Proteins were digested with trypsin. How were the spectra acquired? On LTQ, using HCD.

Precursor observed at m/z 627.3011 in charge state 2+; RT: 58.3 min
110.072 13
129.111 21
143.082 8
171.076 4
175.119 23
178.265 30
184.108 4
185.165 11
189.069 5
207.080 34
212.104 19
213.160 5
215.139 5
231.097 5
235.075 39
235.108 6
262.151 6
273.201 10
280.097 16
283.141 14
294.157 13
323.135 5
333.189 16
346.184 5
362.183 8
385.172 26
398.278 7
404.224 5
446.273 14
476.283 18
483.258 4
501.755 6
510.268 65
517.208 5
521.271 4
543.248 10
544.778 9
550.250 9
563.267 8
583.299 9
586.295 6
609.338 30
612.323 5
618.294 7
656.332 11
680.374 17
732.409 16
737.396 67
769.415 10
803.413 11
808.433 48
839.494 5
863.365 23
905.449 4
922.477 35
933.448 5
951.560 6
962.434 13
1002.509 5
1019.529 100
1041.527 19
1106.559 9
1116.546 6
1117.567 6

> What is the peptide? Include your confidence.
{"M(+15.99)SPNAGAYIASR": "99%"}

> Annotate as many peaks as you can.
  171.076 b2-64
  175.119 y1
  184.108 internal-PN-28
  207.080 a2
  212.104 internal-PN
  235.075 b2
  235.108 internal-AY
  262.151 y2
  283.141 internal-PNA
  333.189 y3
  446.273 y4
  501.755 y10-17^2
  510.268 y10^2
  517.208 b5
  544.778 y11-18^2
  609.338 y5
  618.294 prec-18^2
  680.374 y6
  737.396 y7
  808.433 y8
  905.449 y9-17
  922.477 y9
  1002.509 y10-17
  1019.529 y10
  1106.559 y11

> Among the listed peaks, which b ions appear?
b2 and b5.

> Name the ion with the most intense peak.
The peak at m/z 1019.529 is y10: the last 10 residues (PNAGAYIASR), charge 1+.

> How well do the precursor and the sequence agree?
We calculate m/z 627.3008, so the error is +0.5 ppm.

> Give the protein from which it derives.
Hypothetical conserved protein (RHE_CH02382, Q2K7M4), residues 254 to 265.